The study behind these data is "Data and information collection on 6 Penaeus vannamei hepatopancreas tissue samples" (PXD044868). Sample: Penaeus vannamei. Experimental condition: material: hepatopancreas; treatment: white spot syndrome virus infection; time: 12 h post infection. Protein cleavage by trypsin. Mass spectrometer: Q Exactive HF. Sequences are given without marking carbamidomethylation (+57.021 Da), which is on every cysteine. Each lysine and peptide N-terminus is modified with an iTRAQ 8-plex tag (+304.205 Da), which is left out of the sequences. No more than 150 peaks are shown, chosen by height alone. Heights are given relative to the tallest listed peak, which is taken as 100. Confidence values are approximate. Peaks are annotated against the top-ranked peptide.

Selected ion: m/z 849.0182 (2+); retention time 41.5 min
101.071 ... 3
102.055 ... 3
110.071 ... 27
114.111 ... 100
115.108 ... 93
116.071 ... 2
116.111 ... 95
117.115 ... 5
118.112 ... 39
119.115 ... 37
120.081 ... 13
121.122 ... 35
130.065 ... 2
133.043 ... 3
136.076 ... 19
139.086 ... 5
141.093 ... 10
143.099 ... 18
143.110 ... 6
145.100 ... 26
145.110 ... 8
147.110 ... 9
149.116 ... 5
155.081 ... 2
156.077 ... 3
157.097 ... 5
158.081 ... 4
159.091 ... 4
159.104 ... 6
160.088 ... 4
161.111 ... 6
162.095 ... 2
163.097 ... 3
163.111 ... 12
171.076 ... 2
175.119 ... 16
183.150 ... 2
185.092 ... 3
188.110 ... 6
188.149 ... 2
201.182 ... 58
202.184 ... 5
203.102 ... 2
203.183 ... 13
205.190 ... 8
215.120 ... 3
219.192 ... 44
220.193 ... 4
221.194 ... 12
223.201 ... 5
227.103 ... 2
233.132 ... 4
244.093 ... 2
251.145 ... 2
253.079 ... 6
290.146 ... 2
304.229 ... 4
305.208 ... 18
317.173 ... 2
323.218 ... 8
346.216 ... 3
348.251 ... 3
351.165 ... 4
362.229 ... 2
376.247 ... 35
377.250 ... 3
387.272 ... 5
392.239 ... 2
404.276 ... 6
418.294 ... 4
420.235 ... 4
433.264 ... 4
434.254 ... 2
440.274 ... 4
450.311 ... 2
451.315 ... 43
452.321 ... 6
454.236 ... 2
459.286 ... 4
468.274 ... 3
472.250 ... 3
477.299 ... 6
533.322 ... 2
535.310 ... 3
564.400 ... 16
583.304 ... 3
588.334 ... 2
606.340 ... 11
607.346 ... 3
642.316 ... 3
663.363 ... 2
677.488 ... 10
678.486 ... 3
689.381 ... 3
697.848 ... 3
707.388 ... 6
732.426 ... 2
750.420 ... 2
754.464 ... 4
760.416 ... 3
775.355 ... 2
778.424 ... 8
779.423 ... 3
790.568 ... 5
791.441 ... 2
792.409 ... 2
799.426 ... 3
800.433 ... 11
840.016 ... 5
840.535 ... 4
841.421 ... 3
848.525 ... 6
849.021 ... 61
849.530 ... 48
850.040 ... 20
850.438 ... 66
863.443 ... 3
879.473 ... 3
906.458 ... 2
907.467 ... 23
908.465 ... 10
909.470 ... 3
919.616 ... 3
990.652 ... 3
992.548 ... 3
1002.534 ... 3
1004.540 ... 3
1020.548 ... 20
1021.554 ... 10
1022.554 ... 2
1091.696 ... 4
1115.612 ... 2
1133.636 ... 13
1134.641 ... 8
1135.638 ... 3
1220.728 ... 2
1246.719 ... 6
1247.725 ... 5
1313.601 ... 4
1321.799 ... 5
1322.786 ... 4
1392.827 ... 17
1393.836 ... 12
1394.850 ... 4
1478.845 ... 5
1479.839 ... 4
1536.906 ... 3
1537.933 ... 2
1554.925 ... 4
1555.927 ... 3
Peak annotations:
m/z 451.315: y1+ +K
m/z 564.400: y2+ +L
m/z 677.488: y3+ +I
m/z 790.568: y4+ +I
m/z 919.616: y5+ +E
m/z 990.652: y6+ +A
m/z 1091.696: y7+ +T
m/z 1220.728: y8+ +E
m/z 1321.799: y9+ +T
m/z 376.247: b1+ +A
m/z 477.299: b2+ +T
m/z 606.340: b3+ +E
m/z 707.388: b4+ +T
m/z 778.424: b5+ +A
m/z 907.467: b6+ +E
m/z 1020.548: b7+ +I
m/z 1133.636: b8+ +I
m/z 1246.719: b9+ +L
m/z 459.286: b2-H2O+
m/z 588.334: b3-H2O+
m/z 689.381: b4-H2O+
m/z 760.416: b5-H2O+
m/z 1002.534: b7-H2O+
m/z 1115.612: b8-H2O+
m/z 348.251: a1+
m/z 879.473: a6+
m/z 840.016: precursor-H2O++
m/z 849.021: precursor++
m/z 102.055: immonium E
m/z 114.111: tag reporter
m/z 115.108: tag reporter
m/z 116.111: tag reporter
m/z 117.115: tag reporter
m/z 118.112: tag reporter
m/z 119.115: tag reporter
m/z 121.122: tag reporter
m/z 377.250: b1+ isotope
m/z 452.321: y1+ isotope
m/z 607.346: b3+ isotope
m/z 678.486: y3+ isotope
m/z 779.423: b5+ isotope
m/z 849.530: precursor++ isotope
m/z 908.465: b6+ isotope
m/z 909.470: b6+ 2nd isotope
m/z 1021.554: b7+ isotope
m/z 1022.554: b7+ 2nd isotope
m/z 1134.641: b8+ isotope
m/z 1135.638: b8+ 2nd isotope
m/z 1247.725: b9+ isotope
Ranking:
1. ATETAEIILK (0.99)
Modified residues: only the fixed ones | Calculated mass: 1696.0232 Da | Share of listed intensity explained: 54% | Measured neutral mass: 1696.022 Da | Stretches of unproven order: none